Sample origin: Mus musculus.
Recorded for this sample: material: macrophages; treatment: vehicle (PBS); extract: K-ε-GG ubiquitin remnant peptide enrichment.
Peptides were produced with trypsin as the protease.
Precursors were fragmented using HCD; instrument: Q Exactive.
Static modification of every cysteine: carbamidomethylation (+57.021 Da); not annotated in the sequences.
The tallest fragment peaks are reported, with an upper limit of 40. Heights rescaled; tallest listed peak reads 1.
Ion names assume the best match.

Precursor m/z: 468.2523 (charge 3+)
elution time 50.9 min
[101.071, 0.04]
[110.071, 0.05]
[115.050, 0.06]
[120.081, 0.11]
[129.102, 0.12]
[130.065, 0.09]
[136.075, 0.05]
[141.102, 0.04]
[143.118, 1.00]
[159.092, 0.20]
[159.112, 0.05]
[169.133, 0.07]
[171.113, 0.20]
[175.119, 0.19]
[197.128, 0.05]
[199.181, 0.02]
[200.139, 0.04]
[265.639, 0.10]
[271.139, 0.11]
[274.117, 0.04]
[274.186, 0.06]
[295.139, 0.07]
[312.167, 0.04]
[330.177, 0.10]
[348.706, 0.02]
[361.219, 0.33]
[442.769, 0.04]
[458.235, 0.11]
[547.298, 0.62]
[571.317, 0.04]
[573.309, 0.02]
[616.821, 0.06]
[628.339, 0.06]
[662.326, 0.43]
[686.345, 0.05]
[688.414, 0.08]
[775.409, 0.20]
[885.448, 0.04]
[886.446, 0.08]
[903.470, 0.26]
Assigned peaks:
* 175.119 = y1 +R
* 274.186 = y2 +V
* 361.219 = y3 +S
* 547.298 = y4 +W
* 662.326 = y5 +D
* 775.409 = y6 +L
* 903.470 = y7 +Q
* 573.309 = y8 2+ +K[+114.0429]
* 616.821 = y9 2+ +S
* 171.113 = b2 +GL
* 628.339 = b5 +SK[+114.0429]Q
* 265.639 = y4-NH3 2+
* 885.448 = y7-H2O
* 886.446 = y7-NH3
* 143.118 = a2
* 274.117 = int WS
* 312.167 = int SK[+114.0429]-H2O
* 330.177 = int SK[+114.0429]
* 458.235 = int SK[+114.0429]Q
* 571.317 = int LSK[+114.0429]Q
* 101.071 = immonium Q
* 159.092 = immonium W
Putative peptide: GLSK[+114.0429]QLDWSVR
Estimated probability: 99%
Other contenders: none
Modified residues: a diglycine remnant of ubiquitin on K4
Theoretical neutral mass: 1401.7365 Da
Precursor neutral mass: 1401.735 Da
Order not shown by the fragments: G1-L2